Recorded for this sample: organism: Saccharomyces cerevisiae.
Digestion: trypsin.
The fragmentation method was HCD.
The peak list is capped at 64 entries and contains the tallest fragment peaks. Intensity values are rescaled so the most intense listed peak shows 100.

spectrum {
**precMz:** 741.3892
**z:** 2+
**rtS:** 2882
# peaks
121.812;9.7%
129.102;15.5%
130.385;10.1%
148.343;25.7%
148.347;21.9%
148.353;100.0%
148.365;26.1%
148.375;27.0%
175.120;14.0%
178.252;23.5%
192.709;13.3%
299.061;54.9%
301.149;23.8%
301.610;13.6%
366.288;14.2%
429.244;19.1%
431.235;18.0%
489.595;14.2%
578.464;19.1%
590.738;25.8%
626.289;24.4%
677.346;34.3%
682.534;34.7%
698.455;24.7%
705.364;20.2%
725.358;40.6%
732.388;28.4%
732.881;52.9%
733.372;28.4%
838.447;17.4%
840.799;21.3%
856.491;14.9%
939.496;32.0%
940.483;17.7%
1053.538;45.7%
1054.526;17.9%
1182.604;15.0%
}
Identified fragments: 175.120 [y1 +R]; 626.289 [y5]; 725.358 [y6 +V]; 838.447 [y7 +I]; 939.496 [y8 +T]; 1053.538 [y9 +N]; 677.346 [y12++ +GDK]; 301.149 [b3 +KGD]; 429.244 [b4 +K]; 856.491 [b8]; 732.388 [precursor-H2O++]; 732.881 [precursor-NH3++]
Sequence: KGDKNTIVSSYNR
Confidence: almost certain
Alternatives: none in contention
PTMs: none
Molecular formula: C62H104N20O22
Calculated monoisotopic mass: 1480.7634 Da
Mass error: +0.3 ppm
Observed mass: 1480.764 Da
Order not shown by the fragments: G2-D3, S9-N12